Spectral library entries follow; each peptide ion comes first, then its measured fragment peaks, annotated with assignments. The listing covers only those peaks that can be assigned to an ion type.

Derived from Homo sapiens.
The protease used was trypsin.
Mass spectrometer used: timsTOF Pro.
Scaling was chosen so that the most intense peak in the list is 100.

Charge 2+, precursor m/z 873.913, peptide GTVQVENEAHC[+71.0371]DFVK
357.175 29 internal QVE
386.208 40 b4+
485.274 28 b5+
508.274 18 y4+
631.779 21 y10++
682.321 100 y5+
745.338 37 y12++
786.358 16 y13-NH3++
819.386 32 y6+
864.898 51 prec-H2O++
865.396 63 prec-NH3++
865.891 85 prec-NH3++ isotope
890.420 42 y7+
1065.495 19 b10+
1133.498 24 y9+
1262.546 59 y10+
1361.613 33 y11+
How sure: confident

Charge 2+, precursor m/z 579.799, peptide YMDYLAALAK
267.118 38 a2+
348.193 10 internal YLA
392.183 20 internal DYL
402.275 28 y4+
410.140 21 b3+
463.221 28 internal DYLA
473.309 56 y5+
586.394 22 y6+
749.455 40 y7+
864.485 100 y8+
995.519 43 y9+
How sure: confident